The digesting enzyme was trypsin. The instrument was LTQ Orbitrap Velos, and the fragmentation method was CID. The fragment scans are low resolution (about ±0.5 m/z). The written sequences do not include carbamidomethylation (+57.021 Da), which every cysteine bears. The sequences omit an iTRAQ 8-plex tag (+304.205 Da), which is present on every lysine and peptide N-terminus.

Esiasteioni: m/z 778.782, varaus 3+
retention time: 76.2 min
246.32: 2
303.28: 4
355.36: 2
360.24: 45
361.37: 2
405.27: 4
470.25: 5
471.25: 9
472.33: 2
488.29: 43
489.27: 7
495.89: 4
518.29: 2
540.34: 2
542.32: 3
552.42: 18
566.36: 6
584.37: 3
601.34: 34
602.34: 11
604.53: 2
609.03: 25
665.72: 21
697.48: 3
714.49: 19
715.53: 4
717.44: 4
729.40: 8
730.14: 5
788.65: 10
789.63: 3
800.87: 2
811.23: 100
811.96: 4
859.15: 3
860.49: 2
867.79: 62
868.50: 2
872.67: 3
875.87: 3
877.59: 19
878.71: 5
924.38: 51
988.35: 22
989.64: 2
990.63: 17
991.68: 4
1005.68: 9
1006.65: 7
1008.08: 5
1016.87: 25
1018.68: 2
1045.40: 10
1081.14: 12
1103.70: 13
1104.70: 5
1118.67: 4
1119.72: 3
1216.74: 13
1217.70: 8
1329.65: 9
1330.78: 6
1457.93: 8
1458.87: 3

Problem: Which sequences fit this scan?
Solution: LADLASDLLLQYLLQGGAR
How sure: high

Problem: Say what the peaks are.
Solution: 246.32 [y2]; 303.28 [y3]; 360.24 [y4]; 488.29 [y5]; 601.34 [y6]; 714.49 [y7]; 877.59 [y8]; 1005.68 [y9]; 1118.67 [y10]; 604.53 [b3]; 717.44 [b4]; 788.65 [b5]; 990.63 [b7]; 1103.70 [b8]; 552.42 [b8(2+)]; 1216.74 [b9]; 609.03 [b9(2+)]; 665.72 [b10(2+)]; 1457.93 [b11]; 729.40 [b11(2+)]; 811.23 [b12(2+)]; 867.79 [b13(2+)]; 924.38 [b14(2+)]; 988.35 [b15(2+)]; 1016.87 [b16(2+)]; 1045.40 [b17(2+)]; 470.25 [y5-H2O]; 471.25 [y5-NH3]; 584.37 [y6-NH3]; 697.48 [y7-NH3]; 860.49 [y8-NH3]; 361.37 [y4 isotope]; 472.33 [y5-NH3 isotope]; 602.34 [y6 isotope]; 715.53 [y7 isotope]; 789.63 [b5 isotope]; 878.71 [y8 isotope]; 991.68 [b7 isotope]; 1006.65 [y9 isotope]; 1104.70 [b8 isotope]; 1119.72 [y10 isotope]; 1217.70 [b9 isotope]; 1458.87 [b11 isotope]

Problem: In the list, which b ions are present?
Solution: b3, b4, b5, b7, b8, b9, b10, b11, b12, b13, b14, b15, b16 and b17.